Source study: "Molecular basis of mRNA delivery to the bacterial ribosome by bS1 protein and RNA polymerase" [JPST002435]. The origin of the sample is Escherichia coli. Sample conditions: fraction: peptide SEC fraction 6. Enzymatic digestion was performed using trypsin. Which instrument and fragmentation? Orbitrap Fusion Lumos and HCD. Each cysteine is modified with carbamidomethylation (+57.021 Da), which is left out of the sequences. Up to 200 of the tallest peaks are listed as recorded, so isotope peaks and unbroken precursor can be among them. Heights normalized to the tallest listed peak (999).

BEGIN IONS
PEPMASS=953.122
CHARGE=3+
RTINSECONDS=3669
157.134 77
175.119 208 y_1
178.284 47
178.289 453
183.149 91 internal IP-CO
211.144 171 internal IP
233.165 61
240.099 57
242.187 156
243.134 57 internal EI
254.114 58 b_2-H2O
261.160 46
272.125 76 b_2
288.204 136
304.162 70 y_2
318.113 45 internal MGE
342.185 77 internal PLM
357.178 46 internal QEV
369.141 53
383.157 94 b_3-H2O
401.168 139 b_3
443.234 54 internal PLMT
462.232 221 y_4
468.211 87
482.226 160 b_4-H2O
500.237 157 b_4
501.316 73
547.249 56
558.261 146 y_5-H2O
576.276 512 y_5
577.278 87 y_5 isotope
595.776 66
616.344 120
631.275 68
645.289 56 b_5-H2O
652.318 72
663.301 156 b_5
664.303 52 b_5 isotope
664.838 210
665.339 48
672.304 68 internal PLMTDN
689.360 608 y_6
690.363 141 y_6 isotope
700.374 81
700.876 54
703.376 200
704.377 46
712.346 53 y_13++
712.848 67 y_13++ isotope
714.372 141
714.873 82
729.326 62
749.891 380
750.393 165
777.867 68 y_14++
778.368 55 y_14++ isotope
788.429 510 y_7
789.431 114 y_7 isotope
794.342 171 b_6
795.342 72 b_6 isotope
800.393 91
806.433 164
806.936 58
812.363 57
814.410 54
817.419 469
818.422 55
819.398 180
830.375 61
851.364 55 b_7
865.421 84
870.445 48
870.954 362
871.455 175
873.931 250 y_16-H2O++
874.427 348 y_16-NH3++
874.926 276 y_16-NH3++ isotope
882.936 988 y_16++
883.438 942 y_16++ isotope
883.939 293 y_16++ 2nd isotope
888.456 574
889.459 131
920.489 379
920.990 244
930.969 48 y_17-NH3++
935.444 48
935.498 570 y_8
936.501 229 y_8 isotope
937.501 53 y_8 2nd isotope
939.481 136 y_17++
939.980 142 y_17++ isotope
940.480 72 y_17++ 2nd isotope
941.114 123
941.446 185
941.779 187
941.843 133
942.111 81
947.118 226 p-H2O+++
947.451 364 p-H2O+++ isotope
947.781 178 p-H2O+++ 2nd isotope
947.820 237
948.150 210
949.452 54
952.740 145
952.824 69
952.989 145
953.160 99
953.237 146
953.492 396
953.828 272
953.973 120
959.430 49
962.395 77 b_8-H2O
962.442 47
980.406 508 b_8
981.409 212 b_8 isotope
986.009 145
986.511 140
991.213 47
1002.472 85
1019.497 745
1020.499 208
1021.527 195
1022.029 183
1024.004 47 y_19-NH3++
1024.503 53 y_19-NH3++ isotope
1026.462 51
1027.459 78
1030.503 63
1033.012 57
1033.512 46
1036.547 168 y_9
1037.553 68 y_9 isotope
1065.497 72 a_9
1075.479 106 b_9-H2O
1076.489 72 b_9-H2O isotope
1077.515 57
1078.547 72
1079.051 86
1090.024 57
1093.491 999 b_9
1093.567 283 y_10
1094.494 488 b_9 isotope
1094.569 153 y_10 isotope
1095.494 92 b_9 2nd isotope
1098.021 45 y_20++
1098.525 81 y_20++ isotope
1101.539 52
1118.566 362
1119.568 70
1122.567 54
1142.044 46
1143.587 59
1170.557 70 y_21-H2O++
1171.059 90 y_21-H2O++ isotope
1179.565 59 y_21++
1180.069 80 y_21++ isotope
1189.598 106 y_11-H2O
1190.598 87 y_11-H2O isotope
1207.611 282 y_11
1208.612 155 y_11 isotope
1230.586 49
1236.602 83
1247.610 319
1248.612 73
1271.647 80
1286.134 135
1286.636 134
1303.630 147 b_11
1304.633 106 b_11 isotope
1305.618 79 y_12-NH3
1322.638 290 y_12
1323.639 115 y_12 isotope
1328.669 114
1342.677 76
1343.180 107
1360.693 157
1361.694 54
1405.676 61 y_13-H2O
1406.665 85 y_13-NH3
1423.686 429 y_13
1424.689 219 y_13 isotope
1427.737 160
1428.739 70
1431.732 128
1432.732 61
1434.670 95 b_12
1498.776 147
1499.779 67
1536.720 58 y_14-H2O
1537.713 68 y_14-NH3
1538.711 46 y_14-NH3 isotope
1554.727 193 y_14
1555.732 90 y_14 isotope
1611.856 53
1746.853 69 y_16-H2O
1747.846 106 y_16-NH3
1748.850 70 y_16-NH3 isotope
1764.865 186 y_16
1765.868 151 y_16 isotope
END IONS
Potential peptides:
- E[+14.0157]QEVYMGEIPLMTDNGTFVINGTER [fairly high]
Formula: C123H193N31O43S2
Theoretical neutral mass: 2856.3310 Da
Cleavages seen: 21 of 24
Protein: DNA-directed RNA polymerase subunit beta (rpoB, P0A8V4)
Observed mass: 2856.344 Da
Stretches of unproven order: E1-Q2, P10-L11, G22-T23